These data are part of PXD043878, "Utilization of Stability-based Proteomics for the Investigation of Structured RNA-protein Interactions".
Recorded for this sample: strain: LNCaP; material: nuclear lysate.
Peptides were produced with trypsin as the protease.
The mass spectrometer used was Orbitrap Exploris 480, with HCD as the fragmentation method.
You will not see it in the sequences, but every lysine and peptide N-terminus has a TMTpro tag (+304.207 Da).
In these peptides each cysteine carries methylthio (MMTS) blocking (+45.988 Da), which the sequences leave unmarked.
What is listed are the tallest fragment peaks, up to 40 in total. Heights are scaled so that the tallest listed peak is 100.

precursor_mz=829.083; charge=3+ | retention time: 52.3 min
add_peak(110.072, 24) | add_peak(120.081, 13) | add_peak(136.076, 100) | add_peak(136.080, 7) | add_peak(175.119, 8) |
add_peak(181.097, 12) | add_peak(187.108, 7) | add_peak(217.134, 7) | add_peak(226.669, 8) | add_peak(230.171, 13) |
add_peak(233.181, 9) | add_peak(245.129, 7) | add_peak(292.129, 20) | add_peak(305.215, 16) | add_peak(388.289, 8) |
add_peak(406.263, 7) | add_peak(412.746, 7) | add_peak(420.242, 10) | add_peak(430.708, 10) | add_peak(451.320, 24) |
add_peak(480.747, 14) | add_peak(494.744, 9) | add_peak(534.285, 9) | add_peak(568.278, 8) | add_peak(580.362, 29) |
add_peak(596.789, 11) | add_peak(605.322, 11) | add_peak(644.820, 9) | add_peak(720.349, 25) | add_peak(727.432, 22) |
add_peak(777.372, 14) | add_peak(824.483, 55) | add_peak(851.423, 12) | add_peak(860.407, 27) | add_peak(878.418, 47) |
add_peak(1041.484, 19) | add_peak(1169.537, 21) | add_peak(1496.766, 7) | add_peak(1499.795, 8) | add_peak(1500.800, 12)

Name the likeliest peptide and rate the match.
- DNADGTYQVEYTPFEK	almost certain

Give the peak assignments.
m/z 136.076: imm Y
m/z 824.483: y4
m/z 878.418: b6
m/z 580.362: y2
m/z 860.407: b6-H2O
m/z 720.349: b4
m/z 451.320: y1
m/z 727.432: y3
m/z 1169.537: b8
m/z 292.129: YQ internal
m/z 1041.484: b7
m/z 305.215: whole tag
m/z 777.372: b5
m/z 120.081: imm F
m/z 605.322: b3
m/z 420.242: b1
m/z 534.285: b2
m/z 217.134: PF-CO internal
m/z 245.129: PF internal
m/z 412.746: y4(2+)